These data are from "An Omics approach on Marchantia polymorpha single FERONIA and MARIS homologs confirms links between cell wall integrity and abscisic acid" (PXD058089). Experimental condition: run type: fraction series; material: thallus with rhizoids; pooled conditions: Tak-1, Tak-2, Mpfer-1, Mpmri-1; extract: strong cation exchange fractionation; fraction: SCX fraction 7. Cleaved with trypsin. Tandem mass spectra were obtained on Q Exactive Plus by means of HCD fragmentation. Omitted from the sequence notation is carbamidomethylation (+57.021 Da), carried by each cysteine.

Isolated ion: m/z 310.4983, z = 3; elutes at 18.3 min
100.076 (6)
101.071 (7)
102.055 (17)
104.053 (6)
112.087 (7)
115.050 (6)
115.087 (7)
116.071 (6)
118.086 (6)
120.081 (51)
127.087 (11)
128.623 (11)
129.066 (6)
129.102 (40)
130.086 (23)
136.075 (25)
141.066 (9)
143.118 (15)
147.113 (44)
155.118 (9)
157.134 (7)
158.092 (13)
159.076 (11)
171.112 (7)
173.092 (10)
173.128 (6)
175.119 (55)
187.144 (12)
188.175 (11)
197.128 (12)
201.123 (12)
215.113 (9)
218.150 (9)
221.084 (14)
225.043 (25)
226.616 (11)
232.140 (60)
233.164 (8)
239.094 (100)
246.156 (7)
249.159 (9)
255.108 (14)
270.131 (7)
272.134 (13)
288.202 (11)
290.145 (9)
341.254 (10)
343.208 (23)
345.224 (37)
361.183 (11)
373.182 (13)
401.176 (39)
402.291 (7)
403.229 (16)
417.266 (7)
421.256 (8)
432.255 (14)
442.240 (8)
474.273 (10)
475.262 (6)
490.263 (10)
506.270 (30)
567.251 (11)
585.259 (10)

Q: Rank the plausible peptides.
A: DREPSLGR (prob. 99%)

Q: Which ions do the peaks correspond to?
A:
102.055 → imm E
112.087 → imm R-NH3
158.092 → y1-NH3
175.119 → y1
215.113 → y2-NH3
232.140 → y2
255.108 → b2-NH3
272.134 → b2
345.224 → y3
373.182 → a3
401.176 → b3
432.255 → y4
567.251 → b5-H2O
585.259 → b5

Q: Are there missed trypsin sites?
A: 1, after R2.

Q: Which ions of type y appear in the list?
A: y1, y2, y3 and y4.

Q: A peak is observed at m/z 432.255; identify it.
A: At m/z 432.255: y4, corresponding to the last 4 residues (SLGR), charge 1+.

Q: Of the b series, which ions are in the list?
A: b2, b3 and b5.